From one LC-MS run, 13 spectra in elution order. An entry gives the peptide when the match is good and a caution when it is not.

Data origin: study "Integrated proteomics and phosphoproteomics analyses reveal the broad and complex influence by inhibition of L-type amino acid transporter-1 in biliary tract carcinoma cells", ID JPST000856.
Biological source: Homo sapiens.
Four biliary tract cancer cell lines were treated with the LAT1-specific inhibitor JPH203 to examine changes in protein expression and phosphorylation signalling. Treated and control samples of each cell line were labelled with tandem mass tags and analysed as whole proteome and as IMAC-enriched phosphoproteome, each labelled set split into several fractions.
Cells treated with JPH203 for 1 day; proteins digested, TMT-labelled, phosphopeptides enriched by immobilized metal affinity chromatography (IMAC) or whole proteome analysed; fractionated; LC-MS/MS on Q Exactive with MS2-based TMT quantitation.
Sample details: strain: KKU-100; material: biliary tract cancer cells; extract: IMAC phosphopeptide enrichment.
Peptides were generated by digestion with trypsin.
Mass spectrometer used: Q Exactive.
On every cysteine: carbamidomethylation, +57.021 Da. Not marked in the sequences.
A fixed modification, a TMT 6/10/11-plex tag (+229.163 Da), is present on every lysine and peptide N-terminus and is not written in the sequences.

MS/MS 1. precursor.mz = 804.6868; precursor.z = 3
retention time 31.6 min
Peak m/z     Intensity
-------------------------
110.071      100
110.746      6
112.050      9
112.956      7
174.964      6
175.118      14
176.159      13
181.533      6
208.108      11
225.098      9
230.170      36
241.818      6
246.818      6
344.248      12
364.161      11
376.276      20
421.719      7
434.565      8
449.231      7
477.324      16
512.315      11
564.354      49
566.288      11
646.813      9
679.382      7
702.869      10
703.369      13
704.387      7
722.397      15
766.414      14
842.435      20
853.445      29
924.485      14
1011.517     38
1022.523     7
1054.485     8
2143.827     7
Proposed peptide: RGSSSS(+79.97)S(+79.97)PEHSASSDSTK [0.65]; RGS(+79.97)SSSS(+79.97)PEHSASSDSTK [0.05]; something else [0.30]
Same sequence; the site is what is uncertain.
Precursor neutral mass: 2411.039 Da
Annotation (top candidate):
| m/z | ion |
|---|---|
| 376.276 | y1 |
| 477.324 | y2 |
| 564.354 | y3 |
| 679.382 | y4 |
| 766.414 | y5 |
| 853.445 | y6 |
| 924.485 | y7 |
| 1011.517 | y8 |
| 704.387 | b5 |
| 512.315 | b3-H2O |
| 225.098 | internal HS |
| 364.161 | internal PEH |
| 110.071 | immonium H |
| 230.170 | cleaved tag |

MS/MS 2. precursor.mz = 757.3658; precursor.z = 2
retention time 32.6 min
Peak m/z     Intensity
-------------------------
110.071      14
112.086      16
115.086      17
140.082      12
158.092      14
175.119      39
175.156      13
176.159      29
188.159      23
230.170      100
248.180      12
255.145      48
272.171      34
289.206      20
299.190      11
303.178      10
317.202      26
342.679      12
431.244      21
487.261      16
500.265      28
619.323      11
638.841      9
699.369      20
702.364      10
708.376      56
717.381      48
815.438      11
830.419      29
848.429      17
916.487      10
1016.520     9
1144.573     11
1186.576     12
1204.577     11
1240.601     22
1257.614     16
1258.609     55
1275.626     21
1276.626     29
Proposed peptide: SNS(+79.97)TTQVSQPR [0.95]
Formula: C55[13C]4H102N18[15N]O25P
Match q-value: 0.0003
Precursor neutral mass: 1512.717 Da
Annotation:
| m/z | ion |
|---|---|
| 175.119 | y1 |
| 272.171 | y2 |
| 487.261 | y4 |
| 815.438 | y7 |
| 916.487 | y8 |
| 317.202 | b1 |
| 431.244 | b2 |
| 158.092 | y1-NH3 |
| 255.145 | y2-NH3 |
| 500.265 | b3-H3PO4 |
| 702.364 | b5-H3PO4 |
| 830.419 | b6-H3PO4 |
| 1016.520 | b8-H3PO4 |
| 1144.573 | b9-H3PO4 |
| 289.206 | a1 |
| 708.376 | prec-H3PO4(2+) |
| 112.086 | immonium R-NH3 |
| 230.170 | cleaved tag |

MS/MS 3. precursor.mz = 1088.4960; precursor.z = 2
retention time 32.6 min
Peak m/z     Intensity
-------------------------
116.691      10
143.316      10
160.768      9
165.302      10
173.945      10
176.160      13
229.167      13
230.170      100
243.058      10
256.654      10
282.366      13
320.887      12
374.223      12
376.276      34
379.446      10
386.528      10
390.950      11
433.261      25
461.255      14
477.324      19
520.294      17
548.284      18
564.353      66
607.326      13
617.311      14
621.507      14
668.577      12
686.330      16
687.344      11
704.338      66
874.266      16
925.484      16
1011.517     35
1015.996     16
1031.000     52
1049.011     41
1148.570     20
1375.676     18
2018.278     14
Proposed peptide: GSSSSS(+79.97)PEHSASSDSTK [0.75]; GSSSS(+79.97)SPEHSASSDSTK [0.25]
Same sequence; the site is what is uncertain.
Precursor neutral mass: 2174.977 Da
Annotation (top candidate):
| m/z | ion |
|---|---|
| 376.276 | y1 |
| 477.324 | y2 |
| 564.353 | y3 |
| 1011.517 | y8 |
| 1148.570 | y9 |
| 374.223 | b2 |
| 461.255 | b3 |
| 548.284 | b4 |
| 617.311 | b5-H2O |
| 704.338 | b6-H3PO4 |
| 433.261 | a3 |
| 520.294 | a4 |
| 230.170 | cleaved tag |

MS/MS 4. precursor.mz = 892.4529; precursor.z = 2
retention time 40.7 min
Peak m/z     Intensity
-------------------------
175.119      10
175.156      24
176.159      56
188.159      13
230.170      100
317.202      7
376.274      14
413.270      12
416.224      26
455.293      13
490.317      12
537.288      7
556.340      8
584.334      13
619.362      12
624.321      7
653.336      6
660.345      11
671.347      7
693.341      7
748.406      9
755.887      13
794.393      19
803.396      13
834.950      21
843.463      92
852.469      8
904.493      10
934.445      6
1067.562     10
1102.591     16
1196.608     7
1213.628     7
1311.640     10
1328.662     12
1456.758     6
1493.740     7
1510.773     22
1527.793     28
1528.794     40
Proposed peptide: S(+79.97)REPTGVEENK [0.70]; SREPT(+79.97)GVEENK [0.25]
Same sequence; the site is what is uncertain.
Precursor neutral mass: 1782.891 Da
Annotation (top candidate):
| m/z | ion |
|---|---|
| 376.274 | y1 |
| 490.317 | y2 |
| 619.362 | y3 |
| 748.406 | y4 |
| 904.493 | y6 |
| 1102.591 | y8 |
| 1213.628 | y9-H2O |
| 455.293 | b2-H3PO4 |
| 584.334 | b3-H3PO4 |
| 1067.562 | b8-H3PO4 |
| 1196.608 | b9-H3PO4 |
| 843.463 | prec-H3PO4(2+) |
| 230.170 | cleaved tag |

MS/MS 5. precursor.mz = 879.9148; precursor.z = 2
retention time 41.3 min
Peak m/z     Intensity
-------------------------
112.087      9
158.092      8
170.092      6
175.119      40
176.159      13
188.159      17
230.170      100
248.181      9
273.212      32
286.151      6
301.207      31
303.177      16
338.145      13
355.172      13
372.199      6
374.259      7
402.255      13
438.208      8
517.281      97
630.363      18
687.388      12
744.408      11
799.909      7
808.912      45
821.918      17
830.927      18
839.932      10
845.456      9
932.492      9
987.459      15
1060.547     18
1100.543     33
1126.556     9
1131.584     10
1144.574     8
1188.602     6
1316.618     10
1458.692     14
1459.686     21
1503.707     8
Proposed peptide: ATDLGGTSQAGTS(+79.97)QR [0.95]
Formula: C64[13C]4H117N21[15N]O30P
Precursor neutral mass: 1757.815 Da
Annotation:
| m/z | ion |
|---|---|
| 175.119 | y1 |
| 303.177 | y2 |
| 301.207 | b1 |
| 402.255 | b2 |
| 517.281 | b3 |
| 630.363 | b4 |
| 687.388 | b5 |
| 744.408 | b6 |
| 845.456 | b7 |
| 932.492 | b8 |
| 1060.547 | b9 |
| 1131.584 | b10 |
| 1188.602 | b11 |
| 158.092 | y1-NH3 |
| 286.151 | y2-NH3 |
| 372.199 | y3-H3PO4 |
| 1144.574 | y12-H3PO4 |
| 273.212 | a1 |
| 374.259 | a2 |
| 830.927 | prec-H3PO4(2+) |
| 112.087 | immonium R-NH3 |
| 230.170 | cleaved tag |

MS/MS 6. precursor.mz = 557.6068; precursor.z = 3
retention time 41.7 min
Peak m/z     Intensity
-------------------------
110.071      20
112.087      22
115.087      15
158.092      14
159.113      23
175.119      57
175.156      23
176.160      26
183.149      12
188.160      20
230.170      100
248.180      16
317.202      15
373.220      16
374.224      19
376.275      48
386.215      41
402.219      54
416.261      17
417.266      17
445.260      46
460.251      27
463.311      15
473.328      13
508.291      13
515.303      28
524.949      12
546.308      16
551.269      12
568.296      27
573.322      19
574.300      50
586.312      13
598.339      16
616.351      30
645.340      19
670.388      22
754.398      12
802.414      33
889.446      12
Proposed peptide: GDLTADSVQRGS(+79.97)R [0.90]; GDLTADS(+79.97)VQRGSR [0.10]
Same sequence; the site is what is uncertain.
Formula: C61[13C]4H113N21[15N]O27P
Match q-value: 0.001
Precursor neutral mass: 1669.799 Da
Annotation (top candidate):
| m/z | ion |
|---|---|
| 175.119 | y1 |
| 402.219 | b2 |
| 515.303 | b3 |
| 616.351 | b4 |
| 802.414 | b6 |
| 889.446 | b7 |
| 158.092 | y1-NH3 |
| 386.215 | y7-H3PO4(2+) |
| 586.312 | y11-H3PO4(2+) |
| 598.339 | b4-H2O |
| 374.224 | a2 |
| 524.949 | prec-H3PO4(3+) |
| 112.087 | immonium R-NH3 |
| 230.170 | cleaved tag |

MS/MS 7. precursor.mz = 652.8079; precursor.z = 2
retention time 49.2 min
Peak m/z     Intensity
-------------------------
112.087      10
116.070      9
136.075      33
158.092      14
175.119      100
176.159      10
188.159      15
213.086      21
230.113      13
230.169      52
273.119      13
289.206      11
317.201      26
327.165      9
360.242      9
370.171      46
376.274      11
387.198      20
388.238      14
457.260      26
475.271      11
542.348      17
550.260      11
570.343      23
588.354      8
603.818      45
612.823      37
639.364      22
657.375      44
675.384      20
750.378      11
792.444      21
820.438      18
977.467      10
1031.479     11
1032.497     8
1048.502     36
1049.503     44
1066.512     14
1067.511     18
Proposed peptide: SASLS(+79.97)YPDR [0.85]; SAS(+79.97)LSYPDR [0.15]
Same sequence; the site is what is uncertain.
Formula: C50[13C]4H87N13[15N]O21P
Precursor neutral mass: 1303.601 Da
Annotation (top candidate):
| m/z | ion |
|---|---|
| 175.119 | y1 |
| 387.198 | y3 |
| 550.260 | y4 |
| 317.201 | b1 |
| 388.238 | b2 |
| 475.271 | b3 |
| 588.354 | b4 |
| 158.092 | y1-NH3 |
| 273.119 | y2-NH3 |
| 370.171 | y3-NH3 |
| 457.260 | b3-H2O |
| 570.343 | b4-H2O |
| 657.375 | b5-H3PO4 |
| 820.438 | b6-H3PO4 |
| 289.206 | a1 |
| 360.242 | a2 |
| 603.818 | prec-H3PO4(2+) |
| 213.086 | internal PD |
| 112.087 | immonium R-NH3 |
| 136.075 | immonium Y |
| 230.169 | cleaved tag |

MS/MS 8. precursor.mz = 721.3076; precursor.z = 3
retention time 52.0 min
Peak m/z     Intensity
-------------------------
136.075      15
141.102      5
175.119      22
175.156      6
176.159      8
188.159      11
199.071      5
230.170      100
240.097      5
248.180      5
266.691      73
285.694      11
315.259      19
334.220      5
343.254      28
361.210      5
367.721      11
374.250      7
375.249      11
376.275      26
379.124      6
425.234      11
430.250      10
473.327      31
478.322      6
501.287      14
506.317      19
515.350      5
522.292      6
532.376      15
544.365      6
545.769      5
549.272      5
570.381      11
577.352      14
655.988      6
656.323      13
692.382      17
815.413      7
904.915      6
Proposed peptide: LYADS(+79.97)DS(+79.97)GDDSDKR [0.98]
Formula: C77[13C]8H136N20[15N]2O39P2
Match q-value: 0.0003
Precursor neutral mass: 2160.901 Da
Annotation:
| m/z | ion |
|---|---|
| 175.119 | y1 |
| 532.376 | y2 |
| 266.691 | y2(2+) |
| 367.721 | y4(2+) |
| 425.234 | y5(2+) |
| 343.254 | b1 |
| 506.317 | b2 |
| 577.352 | b3 |
| 692.382 | b4 |
| 515.350 | y2-NH3 |
| 545.769 | y8-H3PO4(2+) |
| 315.259 | a1 |
| 478.322 | a2 |
| 136.075 | immonium Y |
| 230.170 | cleaved tag |

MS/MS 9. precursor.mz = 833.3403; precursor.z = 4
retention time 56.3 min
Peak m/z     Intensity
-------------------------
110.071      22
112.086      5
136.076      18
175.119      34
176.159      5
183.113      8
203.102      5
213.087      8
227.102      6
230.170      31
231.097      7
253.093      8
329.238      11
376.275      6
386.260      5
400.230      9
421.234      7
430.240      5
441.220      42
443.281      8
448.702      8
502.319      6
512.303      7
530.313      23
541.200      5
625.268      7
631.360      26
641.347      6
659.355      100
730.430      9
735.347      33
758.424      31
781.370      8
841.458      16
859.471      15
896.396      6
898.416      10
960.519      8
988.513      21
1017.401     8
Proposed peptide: VGGSEVTELSGS(+79.97)GHDSSYYDDRS(+79.97)DHER [0.20]; VGGSEVTELSGSGHDS(+79.97)SYYDDRS(+79.97)DHER [0.20]; VGGSEVTELS(+79.97)GSGHDSSYYDDRS(+79.97)DHER [0.20]; VGGSEVTELSGSGHDSS(+79.97)YYDDRS(+79.97)DHER [0.15]; something else [0.25]
Same sequence; the site is what is uncertain.
Precursor neutral mass: 3329.332 Da
Annotation (top candidate):
| m/z | ion |
|---|---|
| 175.119 | y1 |
| 441.220 | y3 |
| 329.238 | b1 |
| 386.260 | b2 |
| 443.281 | b3 |
| 530.313 | b4 |
| 659.355 | b5 |
| 758.424 | b6 |
| 859.471 | b7 |
| 988.513 | b8 |
| 625.268 | y5-H3PO4 |
| 781.370 | y6-H3PO4 |
| 896.396 | y7-H3PO4 |
| 448.702 | y7-H3PO4(2+) |
| 512.303 | b4-H2O |
| 641.347 | b5-H2O |
| 841.458 | b7-H2O |
| 502.319 | a4 |
| 631.360 | a5 |
| 730.430 | a6 |
| 960.519 | a8 |
| 203.102 | internal TE-CO |
| 213.087 | internal TE-H2O |
| 231.097 | internal TE |
| 253.093 | internal HD |
| 110.071 | immonium H |
| 112.086 | immonium R-NH3 |
| 136.076 | immonium Y |
| 230.170 | cleaved tag |

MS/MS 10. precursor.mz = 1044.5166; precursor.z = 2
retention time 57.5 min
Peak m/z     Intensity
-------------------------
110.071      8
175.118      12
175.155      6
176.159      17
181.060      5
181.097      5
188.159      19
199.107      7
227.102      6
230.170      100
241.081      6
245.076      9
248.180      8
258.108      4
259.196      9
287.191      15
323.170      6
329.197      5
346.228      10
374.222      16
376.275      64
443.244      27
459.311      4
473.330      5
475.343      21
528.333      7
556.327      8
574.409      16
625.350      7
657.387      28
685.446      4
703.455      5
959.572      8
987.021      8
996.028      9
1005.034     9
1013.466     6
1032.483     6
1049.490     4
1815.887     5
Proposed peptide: GSS(+79.97)LSGTDDGAQEVVK [0.80]; GSSLS(+79.97)GTDDGAQEVVK [0.15]
Same sequence; the site is what is uncertain.
Precursor neutral mass: 2087.019 Da
Annotation (top candidate):
| m/z | ion |
|---|---|
| 376.275 | y1 |
| 475.343 | y2 |
| 574.409 | y3 |
| 703.455 | y4 |
| 959.572 | y7 |
| 287.191 | b1 |
| 374.222 | b2 |
| 685.446 | y4-H2O |
| 443.244 | b3-H3PO4 |
| 556.327 | b4-H3PO4 |
| 259.196 | a1 |
| 346.228 | a2 |
| 230.170 | cleaved tag |

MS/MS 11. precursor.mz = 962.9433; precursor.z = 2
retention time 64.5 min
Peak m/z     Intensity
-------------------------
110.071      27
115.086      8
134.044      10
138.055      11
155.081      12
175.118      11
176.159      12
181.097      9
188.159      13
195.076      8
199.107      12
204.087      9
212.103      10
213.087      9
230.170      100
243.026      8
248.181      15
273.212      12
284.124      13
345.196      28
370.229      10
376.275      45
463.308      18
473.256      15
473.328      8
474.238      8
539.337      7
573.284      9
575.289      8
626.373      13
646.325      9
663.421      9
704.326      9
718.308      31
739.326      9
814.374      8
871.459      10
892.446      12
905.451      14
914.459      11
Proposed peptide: DEEDT(+79.97)SFESLSK [0.60]; DEEDTS(+79.97)FESLSK [0.40]
Same sequence; the site is what is uncertain.
Precursor neutral mass: 1923.872 Da
Annotation (top candidate):
| m/z | ion |
|---|---|
| 376.275 | y1 |
| 463.308 | y2 |
| 663.421 | y4 |
| 345.196 | b1 |
| 474.238 | b2 |
| 718.308 | b4 |
| 575.289 | a3 |
| 230.170 | cleaved tag |

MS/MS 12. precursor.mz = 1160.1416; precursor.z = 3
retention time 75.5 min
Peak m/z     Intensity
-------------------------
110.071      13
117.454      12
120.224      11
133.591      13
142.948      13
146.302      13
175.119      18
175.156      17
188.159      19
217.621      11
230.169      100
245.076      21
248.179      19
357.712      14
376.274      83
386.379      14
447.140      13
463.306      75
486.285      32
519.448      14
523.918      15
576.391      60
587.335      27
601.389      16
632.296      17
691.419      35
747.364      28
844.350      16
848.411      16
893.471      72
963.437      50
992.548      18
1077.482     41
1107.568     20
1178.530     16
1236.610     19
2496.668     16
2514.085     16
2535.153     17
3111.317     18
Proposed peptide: QQTCTDNTGDS(+79.97)DDS(+79.97)ASGIEDVSDDLSK [0.35]; QQTCTDNTGDS(+79.97)DDSAS(+79.97)GIEDVSDDLSK [0.30]; QQTCTDNTGDSDDS(+79.97)AS(+79.97)GIEDVSDDLSK [0.25]
Same sequence; the site is what is uncertain.
Precursor neutral mass: 3477.403 Da
Annotation (top candidate):
| m/z | ion |
|---|---|
| 376.274 | y1 |
| 463.306 | y2 |
| 576.391 | y3 |
| 691.419 | y4 |
| 893.471 | y6 |
| 992.548 | y7 |
| 1107.568 | y8 |
| 1236.610 | y9 |
| 486.285 | b2 |
| 587.335 | b3 |
| 747.364 | b4 |
| 848.411 | b5 |
| 963.437 | b6 |
| 1077.482 | b7 |
| 1178.530 | b8 |
| 245.076 | internal ED |
| 230.169 | cleaved tag |

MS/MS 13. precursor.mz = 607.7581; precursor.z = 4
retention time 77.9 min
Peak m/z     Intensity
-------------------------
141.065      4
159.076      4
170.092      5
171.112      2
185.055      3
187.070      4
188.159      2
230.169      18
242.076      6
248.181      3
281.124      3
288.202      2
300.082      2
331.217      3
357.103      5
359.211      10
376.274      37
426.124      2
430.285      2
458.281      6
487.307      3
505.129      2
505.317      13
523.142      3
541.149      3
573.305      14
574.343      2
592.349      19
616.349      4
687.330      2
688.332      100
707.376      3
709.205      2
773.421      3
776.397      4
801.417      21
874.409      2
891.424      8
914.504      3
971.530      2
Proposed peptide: EVDDILGEGS(+79.97)DDS(+79.97)DSEK [0.99]
Formula: C87[13C]8H154N20[15N]2O47P2
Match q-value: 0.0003
Precursor neutral mass: 2427.003 Da
Annotation:
| m/z | ion |
|---|---|
| 376.274 | y1 |
| 505.317 | y2 |
| 592.349 | y3 |
| 707.376 | y4 |
| 359.211 | b1 |
| 458.281 | b2 |
| 573.305 | b3 |
| 688.332 | b4 |
| 801.417 | b5 |
| 914.504 | b6 |
| 971.530 | b7 |
| 487.307 | y2-H2O |
| 574.343 | y3-H2O |
| 776.397 | y5-H3PO4 |
| 891.424 | y6-H3PO4 |
| 331.217 | a1 |
| 430.285 | a2 |
| 773.421 | a5 |
| 159.076 | internal GE-CO |
| 171.112 | internal LG |
| 187.070 | internal GE |
| 230.169 | cleaved tag |